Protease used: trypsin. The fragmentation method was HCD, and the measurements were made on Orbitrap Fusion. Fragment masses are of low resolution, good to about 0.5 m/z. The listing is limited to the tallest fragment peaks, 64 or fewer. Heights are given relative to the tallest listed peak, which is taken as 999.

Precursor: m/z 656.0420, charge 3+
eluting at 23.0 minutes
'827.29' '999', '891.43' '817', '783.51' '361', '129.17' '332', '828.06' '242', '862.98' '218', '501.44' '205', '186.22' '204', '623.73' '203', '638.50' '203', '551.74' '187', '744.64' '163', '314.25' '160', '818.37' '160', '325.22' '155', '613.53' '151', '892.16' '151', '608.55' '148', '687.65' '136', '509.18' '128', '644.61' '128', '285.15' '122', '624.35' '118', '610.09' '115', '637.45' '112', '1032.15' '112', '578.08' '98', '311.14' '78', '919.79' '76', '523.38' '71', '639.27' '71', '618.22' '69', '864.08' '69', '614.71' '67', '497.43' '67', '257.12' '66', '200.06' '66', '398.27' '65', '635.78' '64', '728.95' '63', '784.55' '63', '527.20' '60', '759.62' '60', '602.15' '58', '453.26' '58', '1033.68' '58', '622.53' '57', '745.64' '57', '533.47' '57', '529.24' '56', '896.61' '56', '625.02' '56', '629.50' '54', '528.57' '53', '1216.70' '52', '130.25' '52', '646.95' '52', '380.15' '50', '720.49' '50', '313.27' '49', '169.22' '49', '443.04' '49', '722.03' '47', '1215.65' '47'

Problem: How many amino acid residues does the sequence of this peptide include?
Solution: 19 amino acid residues.

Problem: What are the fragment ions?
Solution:
- 827.29: y15(2+)
- 891.43: y17(2+)
- 129.17: y1-H2O
- 862.98: y16(2+)
- 501.44: y4
- 186.22: b2
- 638.50: b7
- 551.74: y15(3+)
- 314.25: b4
- 608.55: y11(2+)
- 285.15: y2-H2O
- 637.45: y18(3+)
- 728.95: y13(2+)
- 629.50: y5
- 169.22: b2-NH3
- 1215.65: y11

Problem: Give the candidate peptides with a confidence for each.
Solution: GKGAPVQIALSGEEKPTRK (confidence 98%)

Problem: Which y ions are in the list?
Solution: y4, y5, y11, y13, y15, y16, y17 and y18.

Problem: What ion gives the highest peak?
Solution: What appears at m/z 827.29 is y15(2+), namely the last 15 residues (PVQIALSGEEKPTRK), charge 2+.

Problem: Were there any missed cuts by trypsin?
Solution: It contains 2, located after K2 and R18.

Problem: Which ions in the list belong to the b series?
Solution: b2, b4 and b7.